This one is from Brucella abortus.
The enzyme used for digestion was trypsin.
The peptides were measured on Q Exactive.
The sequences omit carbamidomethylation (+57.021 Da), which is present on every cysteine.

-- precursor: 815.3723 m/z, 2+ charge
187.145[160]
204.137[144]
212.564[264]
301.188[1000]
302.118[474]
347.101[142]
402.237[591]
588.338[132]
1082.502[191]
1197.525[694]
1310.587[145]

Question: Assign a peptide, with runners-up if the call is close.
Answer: MSTLDSDEYSVTPGK
P(correct): 0.99

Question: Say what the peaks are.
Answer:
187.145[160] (?)
204.137[144] (y2)
212.564[264] (?)
301.188[1000] (y3)
302.118[474] (b3-18)
347.101[142] (?)
402.237[591] (y4)
588.338[132] (y6)
1082.502[191] (y10)
1197.525[694] (y11)
1310.587[145] (y12)

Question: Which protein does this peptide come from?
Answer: Uncharacterized protein (BruAb1_0811, Q57DV6), residues 73 to 87.

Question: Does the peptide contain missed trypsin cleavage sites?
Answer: There are none.

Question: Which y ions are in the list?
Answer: y2, y3, y4, y6, y10, y11 and y12.